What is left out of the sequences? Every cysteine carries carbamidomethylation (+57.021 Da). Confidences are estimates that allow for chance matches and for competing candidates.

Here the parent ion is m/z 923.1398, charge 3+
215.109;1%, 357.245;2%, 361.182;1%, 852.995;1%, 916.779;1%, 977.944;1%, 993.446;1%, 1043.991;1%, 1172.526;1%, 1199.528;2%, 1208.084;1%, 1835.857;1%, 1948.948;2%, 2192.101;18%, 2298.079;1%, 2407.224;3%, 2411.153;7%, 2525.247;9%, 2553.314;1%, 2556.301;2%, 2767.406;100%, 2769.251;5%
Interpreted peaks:
y3 357.245
b3 361.182
b16 2+ 977.944
y18 2192.101
b19 2298.079
y20 2407.224
b20 2411.153
precursor 2767.406
Candidate sequences:
- NVFSKPGYCPEYRVPCPFVLIPK - possible

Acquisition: The sample under study is from Mus musculus. The sample: material: sperm from caudal epididymis; time: 8 weeks old; multiplexed genotypes: Tmem232 knockout and wild type. Digestion enzyme: trypsin. Data acquired on timsTOF Pro. Multiply charged fragments may be listed at their singly charged m/z, since the data were charge-deconvoluted.